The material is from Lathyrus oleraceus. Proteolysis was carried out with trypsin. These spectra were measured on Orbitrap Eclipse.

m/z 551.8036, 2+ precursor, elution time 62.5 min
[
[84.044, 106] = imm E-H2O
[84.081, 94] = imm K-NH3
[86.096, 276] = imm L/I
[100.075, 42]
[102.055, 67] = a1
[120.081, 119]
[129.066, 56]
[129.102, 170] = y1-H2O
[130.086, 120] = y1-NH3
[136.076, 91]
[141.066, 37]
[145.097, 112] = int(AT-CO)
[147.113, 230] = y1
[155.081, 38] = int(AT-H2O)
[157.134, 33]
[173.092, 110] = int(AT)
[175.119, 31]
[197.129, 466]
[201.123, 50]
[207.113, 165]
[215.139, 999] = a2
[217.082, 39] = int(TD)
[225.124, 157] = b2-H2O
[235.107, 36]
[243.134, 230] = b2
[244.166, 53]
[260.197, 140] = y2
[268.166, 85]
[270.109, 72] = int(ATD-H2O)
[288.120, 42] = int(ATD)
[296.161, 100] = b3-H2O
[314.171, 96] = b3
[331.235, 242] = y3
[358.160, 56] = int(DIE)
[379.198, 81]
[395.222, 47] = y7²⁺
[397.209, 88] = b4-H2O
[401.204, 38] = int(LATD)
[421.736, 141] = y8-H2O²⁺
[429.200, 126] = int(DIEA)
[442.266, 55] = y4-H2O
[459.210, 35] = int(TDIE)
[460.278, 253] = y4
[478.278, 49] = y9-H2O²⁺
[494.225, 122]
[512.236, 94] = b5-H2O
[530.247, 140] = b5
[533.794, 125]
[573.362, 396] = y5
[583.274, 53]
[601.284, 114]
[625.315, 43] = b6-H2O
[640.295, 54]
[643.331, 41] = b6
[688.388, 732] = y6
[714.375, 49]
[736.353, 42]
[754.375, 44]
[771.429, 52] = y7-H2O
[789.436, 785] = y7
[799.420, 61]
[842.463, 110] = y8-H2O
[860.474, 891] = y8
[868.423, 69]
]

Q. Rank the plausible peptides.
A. ELATDIEALK
Confidence in the match: near certain

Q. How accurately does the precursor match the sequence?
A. The error is +0.8 ppm relative to the theoretical m/z of 551.8032.

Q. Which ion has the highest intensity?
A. m/z 215.139 corresponds to a2, i.e. the first 2 residues (EL), charge 1+, minus CO.

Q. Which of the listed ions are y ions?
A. y1, y2, y3, y4, y5, y6, y7 and y8.

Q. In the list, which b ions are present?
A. b2, b3, b5 and b6.